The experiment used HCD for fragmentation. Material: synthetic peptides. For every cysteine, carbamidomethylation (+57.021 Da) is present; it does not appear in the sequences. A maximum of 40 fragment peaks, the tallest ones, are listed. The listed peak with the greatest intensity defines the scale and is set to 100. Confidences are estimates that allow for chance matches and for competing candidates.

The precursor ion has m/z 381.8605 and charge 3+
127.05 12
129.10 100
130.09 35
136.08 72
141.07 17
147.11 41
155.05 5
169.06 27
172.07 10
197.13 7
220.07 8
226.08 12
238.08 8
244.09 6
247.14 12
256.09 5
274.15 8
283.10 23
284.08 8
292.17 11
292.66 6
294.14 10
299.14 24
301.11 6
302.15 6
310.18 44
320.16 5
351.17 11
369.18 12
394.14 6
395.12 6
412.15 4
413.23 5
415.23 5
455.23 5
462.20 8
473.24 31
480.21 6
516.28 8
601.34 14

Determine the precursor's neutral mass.
The value is 1142.560 Da, the product of (m/z − 1.00728) and 3.

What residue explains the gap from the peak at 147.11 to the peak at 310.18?
Delta = 163.07; match: tyrosine (Y) (residue mass 163.06).

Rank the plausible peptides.
EGNEIKYYK
Confidence: 99%

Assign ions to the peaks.
y1	147.11
y2	310.18
y3	473.24
y4	601.34
b3	301.11
y1-H2O	129.10
y1-NH3	130.09
y2-H2O	292.17
y3-H2O	455.23
y4-NH3²⁺	292.66
y6-H2O²⁺	413.23
b2-H2O	169.06
b3-H2O	283.10
b3-NH3	284.08
b4-H2O	412.15
int GN	172.07
int NE-H2O	226.08
int NE	244.09
imm Y	136.08

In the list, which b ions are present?
b3.

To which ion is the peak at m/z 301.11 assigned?
You are looking at b3 at m/z 301.11, which corresponds to the first 3 residues (EGN), charge 1+.